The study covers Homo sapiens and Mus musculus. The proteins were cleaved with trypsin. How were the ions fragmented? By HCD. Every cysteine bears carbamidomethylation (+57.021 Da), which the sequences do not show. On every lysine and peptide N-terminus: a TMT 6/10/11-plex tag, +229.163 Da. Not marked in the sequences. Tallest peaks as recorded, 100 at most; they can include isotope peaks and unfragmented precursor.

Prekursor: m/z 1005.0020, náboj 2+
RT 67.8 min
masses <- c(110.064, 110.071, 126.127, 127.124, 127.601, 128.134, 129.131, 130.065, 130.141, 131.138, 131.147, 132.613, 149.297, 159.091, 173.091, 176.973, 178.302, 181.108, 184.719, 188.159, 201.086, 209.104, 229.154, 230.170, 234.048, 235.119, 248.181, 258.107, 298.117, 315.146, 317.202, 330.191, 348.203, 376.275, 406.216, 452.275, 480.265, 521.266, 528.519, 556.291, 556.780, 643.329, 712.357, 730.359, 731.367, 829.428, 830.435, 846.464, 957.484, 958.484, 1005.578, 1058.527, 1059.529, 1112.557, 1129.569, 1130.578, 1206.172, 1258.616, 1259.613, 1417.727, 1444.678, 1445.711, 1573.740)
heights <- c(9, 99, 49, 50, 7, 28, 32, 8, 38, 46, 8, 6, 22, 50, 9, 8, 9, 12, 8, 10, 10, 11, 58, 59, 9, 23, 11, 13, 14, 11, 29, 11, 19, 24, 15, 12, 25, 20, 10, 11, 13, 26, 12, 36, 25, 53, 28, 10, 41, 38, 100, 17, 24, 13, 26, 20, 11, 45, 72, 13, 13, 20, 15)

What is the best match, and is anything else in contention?
SYYSVQTAEWQAHPL
How sure: confident

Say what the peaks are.
110.071 immonium H, 126.127 reporter, 127.124 reporter, 128.134 reporter, 129.131 reporter, 130.141 reporter, 131.138 reporter, 131.147 reporter, 159.091 immonium W, 173.091 internal TA, 181.108 internal AH-CO, 201.086 internal AE, 209.104 internal AH, 229.154 y2, 230.170 whole tag, 235.119 internal HP, 315.146 internal WQ, 317.202 b1, 348.203 y3-H2O, 452.275 a2, 480.265 b2, 643.329 b3, 712.357 b4-H2O, 730.359 b4, 731.367 b4 13C, 829.428 b5, 830.435 b5 13C, 957.484 b6, 958.484 b6 13C, 1058.527 b7, 1112.557 b8-NH3, 1129.569 b8, 1130.578 b8 13C, 1258.616 b9, 1444.678 b10

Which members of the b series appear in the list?
b1, b2, b3, b4, b5, b6, b7, b8, b9 and b10.

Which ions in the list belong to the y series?
y2.